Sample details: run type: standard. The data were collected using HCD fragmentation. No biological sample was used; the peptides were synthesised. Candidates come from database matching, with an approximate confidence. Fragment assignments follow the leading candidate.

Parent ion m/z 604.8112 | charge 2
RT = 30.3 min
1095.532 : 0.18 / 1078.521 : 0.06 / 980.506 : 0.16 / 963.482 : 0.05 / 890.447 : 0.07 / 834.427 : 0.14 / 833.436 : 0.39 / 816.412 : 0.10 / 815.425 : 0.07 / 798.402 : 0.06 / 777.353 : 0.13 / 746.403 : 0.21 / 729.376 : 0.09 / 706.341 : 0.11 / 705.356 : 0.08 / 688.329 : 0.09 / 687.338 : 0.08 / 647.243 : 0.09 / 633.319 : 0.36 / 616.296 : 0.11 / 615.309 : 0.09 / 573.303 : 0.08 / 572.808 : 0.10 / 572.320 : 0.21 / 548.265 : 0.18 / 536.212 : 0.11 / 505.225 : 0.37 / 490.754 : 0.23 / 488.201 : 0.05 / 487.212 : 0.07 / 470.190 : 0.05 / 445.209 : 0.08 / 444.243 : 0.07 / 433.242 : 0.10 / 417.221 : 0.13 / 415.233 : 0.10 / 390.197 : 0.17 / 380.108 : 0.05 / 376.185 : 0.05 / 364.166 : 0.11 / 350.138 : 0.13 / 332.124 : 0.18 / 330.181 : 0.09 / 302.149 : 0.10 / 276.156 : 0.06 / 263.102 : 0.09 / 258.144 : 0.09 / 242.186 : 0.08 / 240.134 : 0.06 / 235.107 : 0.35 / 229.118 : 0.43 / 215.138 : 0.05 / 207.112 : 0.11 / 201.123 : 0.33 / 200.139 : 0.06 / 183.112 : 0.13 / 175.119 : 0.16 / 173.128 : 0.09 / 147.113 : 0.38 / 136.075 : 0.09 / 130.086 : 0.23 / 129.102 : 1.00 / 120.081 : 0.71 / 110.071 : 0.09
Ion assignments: {"147.113": "y1", "276.156": "y2", "390.197": "y3", "505.225": "y4", "633.319": "y5", "746.403": "y6", "833.436": "y7", "417.221": "y7²⁺", "980.506": "y8", "490.754": "y8²⁺", "1095.532": "y9", "548.265": "y9²⁺", "229.118": "b2", "376.185": "b3", "129.102": "y1-H2O", "130.086": "y1-NH3", "258.144": "y2-H2O", "487.212": "y4-H2O", "488.201": "y4-NH3", "615.309": "y5-H2O", "616.296": "y5-NH3", "729.376": "y6-NH3", "815.425": "y7-H2O", "816.412": "y7-NH3", "963.482": "y8-NH3", "445.209": "b4-H2O", "201.123": "a2", "207.112": "internal-FS-CO", "235.107": "internal-FS", "242.186": "internal-LK", "263.102": "internal-DF", "444.243": "internal-SLKD", "120.081": "immonium F"}
Top hit: IDFSLKDNEK
Probability correct: 99%
Mods: none; Chemical formula: C53H85N13O19; Calculated monoisotopic mass: 1207.6085 Da; Error: -0.5 ppm; Bond coverage: 9 of 9; Observed mass: 1207.608 Da; Order taken from the database: none